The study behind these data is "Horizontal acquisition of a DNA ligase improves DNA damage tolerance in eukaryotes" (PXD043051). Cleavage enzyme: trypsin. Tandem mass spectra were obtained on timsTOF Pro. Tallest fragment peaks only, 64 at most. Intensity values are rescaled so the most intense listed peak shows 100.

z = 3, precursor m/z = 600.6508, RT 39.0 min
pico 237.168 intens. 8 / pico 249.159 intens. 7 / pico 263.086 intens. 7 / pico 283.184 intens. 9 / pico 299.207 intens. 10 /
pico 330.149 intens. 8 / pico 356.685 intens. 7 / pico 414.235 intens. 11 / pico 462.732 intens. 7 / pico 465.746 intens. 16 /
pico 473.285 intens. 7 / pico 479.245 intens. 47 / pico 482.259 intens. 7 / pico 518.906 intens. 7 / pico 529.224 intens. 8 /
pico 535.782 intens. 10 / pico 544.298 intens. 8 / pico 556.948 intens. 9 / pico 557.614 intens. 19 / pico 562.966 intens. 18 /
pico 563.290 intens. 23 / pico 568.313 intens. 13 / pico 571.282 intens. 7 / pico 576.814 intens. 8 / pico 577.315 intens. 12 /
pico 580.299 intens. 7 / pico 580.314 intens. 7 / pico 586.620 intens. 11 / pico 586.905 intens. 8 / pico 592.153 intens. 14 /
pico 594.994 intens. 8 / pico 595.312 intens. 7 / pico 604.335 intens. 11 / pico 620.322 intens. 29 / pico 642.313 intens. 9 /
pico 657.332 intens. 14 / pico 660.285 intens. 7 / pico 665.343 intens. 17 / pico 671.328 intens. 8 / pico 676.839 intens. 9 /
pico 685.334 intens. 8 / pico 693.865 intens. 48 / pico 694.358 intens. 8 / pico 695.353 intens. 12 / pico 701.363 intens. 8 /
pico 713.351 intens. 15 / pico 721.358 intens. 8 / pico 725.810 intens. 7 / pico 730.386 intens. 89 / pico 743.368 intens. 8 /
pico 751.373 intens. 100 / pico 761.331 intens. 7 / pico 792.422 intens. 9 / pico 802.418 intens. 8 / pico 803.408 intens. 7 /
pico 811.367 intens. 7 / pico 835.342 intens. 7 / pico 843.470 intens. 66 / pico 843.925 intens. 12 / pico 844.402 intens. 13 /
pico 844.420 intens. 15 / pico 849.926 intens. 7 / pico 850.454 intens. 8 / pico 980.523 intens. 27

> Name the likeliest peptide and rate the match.
LK[+57.0215]DFSATHLQELANR (very likely)

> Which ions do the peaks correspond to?
299.207 is b2 | 356.685 is y6-H2O²⁺ | 414.235 is b3 | 473.285 is y4 | 479.245 is b8²⁺ | 482.259 is y8-NH3²⁺ | 535.782 is b9²⁺ | 576.814 is y10²⁺ | 620.322 is y11²⁺ | 685.334 is y12-NH3²⁺ | 693.865 is y12²⁺ | 701.363 is b6-H2O | 713.351 is y6-NH3 | 730.386 is y6 | 751.373 is y13²⁺ | 802.418 is b7-H2O | 803.408 is b7-NH3 | 843.470 is y7 | 843.925 is y14²⁺ | 844.420 is y14²⁺ isotope | 980.523 is y8

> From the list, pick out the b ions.
b2, b3, b8 and b9.